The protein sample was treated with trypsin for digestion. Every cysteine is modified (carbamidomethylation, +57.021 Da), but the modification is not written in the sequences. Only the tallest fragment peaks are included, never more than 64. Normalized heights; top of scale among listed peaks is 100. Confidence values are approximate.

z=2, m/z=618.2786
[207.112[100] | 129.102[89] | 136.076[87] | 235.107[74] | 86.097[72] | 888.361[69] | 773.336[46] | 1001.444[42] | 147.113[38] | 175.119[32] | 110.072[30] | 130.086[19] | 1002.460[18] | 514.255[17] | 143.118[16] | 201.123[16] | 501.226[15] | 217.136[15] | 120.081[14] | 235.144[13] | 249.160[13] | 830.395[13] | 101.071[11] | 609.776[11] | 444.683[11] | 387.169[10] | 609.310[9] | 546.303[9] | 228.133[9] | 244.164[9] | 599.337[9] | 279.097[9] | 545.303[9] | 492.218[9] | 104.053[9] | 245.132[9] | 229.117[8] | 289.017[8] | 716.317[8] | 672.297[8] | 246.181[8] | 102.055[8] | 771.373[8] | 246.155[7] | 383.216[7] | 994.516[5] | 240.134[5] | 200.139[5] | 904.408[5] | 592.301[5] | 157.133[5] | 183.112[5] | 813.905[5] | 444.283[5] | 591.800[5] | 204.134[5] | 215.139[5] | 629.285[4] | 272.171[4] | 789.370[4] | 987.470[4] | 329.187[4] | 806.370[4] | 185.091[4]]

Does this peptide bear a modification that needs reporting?
No, nothing to report.

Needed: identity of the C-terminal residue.
Arginine, i.e. R.

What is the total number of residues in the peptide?
11 residues in total.

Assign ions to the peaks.
175.119 → y1+
246.155 → y2+
383.216 → y3+
514.255 → y4+
629.285 → y5+
716.317 → y6+
773.336 → y7+
387.169 → y7++
888.361 → y8+
444.683 → y8++
1001.444 → y9+
501.226 → y9++
235.107 → b2+
492.218 → y9-H2O++
207.112 → a2+
201.123 → int(LD-CO)
229.117 → int(LD)
86.097 → immonium L/I
104.053 → immonium M
110.072 → immonium H
136.076 → immonium Y

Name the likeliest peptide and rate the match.
AYLDGSDMHAR - 99%

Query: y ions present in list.
y1, y2, y3, y4, y5, y6, y7, y8 and y9.

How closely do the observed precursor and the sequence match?
The m/z should be 618.2773 in theory, so the error is +2.1 ppm.

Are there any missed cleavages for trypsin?
Count: 0.

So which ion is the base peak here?
The m/z 207.112 peak is a2+, meaning the first 2 residues (AY), charge 1+, minus CO.